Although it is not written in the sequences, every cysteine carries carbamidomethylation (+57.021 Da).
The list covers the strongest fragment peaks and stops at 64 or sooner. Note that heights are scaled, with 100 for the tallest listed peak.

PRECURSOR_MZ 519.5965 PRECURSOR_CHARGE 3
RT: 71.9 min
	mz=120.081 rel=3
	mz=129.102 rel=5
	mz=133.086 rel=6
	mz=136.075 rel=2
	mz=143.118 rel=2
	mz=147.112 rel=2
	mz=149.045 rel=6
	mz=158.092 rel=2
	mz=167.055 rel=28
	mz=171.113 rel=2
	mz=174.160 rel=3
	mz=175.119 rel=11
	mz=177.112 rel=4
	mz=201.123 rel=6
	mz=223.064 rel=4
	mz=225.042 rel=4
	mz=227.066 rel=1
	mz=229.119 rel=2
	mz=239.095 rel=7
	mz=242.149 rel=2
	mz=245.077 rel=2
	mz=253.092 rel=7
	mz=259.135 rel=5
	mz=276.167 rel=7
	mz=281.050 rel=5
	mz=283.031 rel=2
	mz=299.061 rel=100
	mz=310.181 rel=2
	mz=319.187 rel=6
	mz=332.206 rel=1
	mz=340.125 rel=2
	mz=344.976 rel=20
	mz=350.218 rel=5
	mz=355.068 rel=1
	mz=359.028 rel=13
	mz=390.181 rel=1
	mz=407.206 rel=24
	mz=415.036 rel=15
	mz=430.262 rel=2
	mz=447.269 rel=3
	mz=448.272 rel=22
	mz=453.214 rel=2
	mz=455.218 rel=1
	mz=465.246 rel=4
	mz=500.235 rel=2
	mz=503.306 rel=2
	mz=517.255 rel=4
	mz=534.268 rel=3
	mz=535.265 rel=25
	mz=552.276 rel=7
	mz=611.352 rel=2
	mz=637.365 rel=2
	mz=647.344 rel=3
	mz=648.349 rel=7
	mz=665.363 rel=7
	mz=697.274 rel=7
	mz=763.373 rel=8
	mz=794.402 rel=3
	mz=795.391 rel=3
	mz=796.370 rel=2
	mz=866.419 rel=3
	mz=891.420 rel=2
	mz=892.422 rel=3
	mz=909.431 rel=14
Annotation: 175.119 y1 +R; 276.167 y2 +T; 407.206 y3 +M; 535.265 y4 +Q; 648.349 y5 +L; 763.373 y6 +D; 892.422 y7 +E; 350.218 b3 +LVH; 465.246 b4 +D; 552.276 b5 +S; 665.363 b6 +L; 794.402 b7 +E; 909.431 b8 +D; 455.218 b8^2+; 158.092 y1-NH3; 390.181 y3-NH3; 517.255 y4-H2O; 332.206 b3-H2O; 534.268 b5-H2O; 647.344 b6-H2O; 891.420 b8-H2O; 637.365 a6; 340.125 HDS internal
Candidate: LVHDSLEDLQMTR [0.99]
Formula: C65H109N19O23S
Protein's organism: Homo sapiens
Precursor neutral mass: 1555.768 Da
Residues whose order the peaks leave open: L1-H3

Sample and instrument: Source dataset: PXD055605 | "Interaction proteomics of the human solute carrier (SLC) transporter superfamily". The sample was obtained from Homo sapiens. The sample: strain: HEK 293 Jump In T-REx; material: cells; genotype: overexpression of strep-HA-tagged SLC15A3; treatment: doxycycline induction; dose: 1 µg/mL doxycycline; time: 24 h induction; medium: high-glucose DMEM with 10% FBS; extract: StrepTactin affinity purification. Protease for the digest: trypsin. MS2 spectra: HCD, acquired on Q Exactive.